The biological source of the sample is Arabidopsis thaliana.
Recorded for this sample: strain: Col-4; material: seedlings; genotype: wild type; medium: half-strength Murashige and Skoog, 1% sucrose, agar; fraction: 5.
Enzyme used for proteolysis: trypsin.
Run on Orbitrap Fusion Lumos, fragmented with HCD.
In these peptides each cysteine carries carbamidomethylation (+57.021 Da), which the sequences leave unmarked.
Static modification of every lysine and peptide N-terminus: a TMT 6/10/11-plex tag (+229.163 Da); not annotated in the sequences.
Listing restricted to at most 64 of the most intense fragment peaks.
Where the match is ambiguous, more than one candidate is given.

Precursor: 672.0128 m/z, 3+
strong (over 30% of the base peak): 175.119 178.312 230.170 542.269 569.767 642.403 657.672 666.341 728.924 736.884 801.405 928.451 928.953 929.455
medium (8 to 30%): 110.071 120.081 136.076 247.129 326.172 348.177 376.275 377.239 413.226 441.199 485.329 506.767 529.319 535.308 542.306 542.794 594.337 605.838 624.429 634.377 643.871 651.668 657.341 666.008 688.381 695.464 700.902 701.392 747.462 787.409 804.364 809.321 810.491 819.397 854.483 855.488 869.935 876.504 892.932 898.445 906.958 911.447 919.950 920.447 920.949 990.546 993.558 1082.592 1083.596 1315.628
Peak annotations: nothing assigned
Assignment: unknown
Observed mass: 2013.017 Da